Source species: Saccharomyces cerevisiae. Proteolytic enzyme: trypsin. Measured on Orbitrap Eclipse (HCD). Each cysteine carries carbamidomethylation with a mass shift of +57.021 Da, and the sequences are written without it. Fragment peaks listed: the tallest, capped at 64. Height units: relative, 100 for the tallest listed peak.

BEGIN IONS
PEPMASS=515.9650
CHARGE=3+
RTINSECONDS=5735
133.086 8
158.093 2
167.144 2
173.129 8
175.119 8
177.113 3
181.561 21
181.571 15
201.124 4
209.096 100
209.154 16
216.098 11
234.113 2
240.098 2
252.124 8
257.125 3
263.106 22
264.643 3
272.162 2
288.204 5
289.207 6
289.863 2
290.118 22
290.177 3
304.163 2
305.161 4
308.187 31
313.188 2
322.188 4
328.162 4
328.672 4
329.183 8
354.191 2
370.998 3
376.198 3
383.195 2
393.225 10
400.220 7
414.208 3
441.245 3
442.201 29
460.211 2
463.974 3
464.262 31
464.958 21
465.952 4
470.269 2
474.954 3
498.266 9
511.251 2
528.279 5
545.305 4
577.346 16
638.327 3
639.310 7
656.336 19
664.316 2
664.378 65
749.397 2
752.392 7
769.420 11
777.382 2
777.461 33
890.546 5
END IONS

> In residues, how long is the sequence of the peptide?
The peptide has 14 residues.

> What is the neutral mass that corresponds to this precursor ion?
1544.873 Da. Working: subtract the proton mass 1.00728 from the m/z, then multiply by 3.

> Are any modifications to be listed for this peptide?
No, none.

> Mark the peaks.
175.119 [y1 +R], 322.188 [y2 +F], 393.225 [y3 +A], 464.262 [y4 +A], 577.346 [y5 +L], 664.378 [y6 +S], 777.461 [y7 +I], 890.546 [y8 +I], 216.098 [b2 +TN], 329.183 [b3 +L], 400.220 [b4 +A], 528.279 [b5 +Q], 656.336 [b6 +Q], 769.420 [b7 +I], 158.093 [y1-NH3], 305.161 [y2-NH3], 376.198 [y3-NH3], 383.195 [b4-NH3], 511.251 [b5-NH3], 638.327 [b6-H2O], 639.310 [b6-NH3], 752.392 [b7-NH3], 173.129 [internal IS-CO], 201.124 [internal IS], 257.125 [internal QQ], 272.162 [internal SLA], 313.188 [internal LAQ], 328.162 [internal AQQ], 441.245 [internal LAQQ]

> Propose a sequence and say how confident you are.
1. TNLAQQIISLAAFR: 99%

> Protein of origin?
Polyphosphatidylinositol phosphatase INP53 (INP53, Q12271), residues 428 to 441.

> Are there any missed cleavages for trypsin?
Zero.

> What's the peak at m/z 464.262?
The peak at m/z 464.262 is the ion y4, which here means the last 4 residues (AAFR), charge 1+.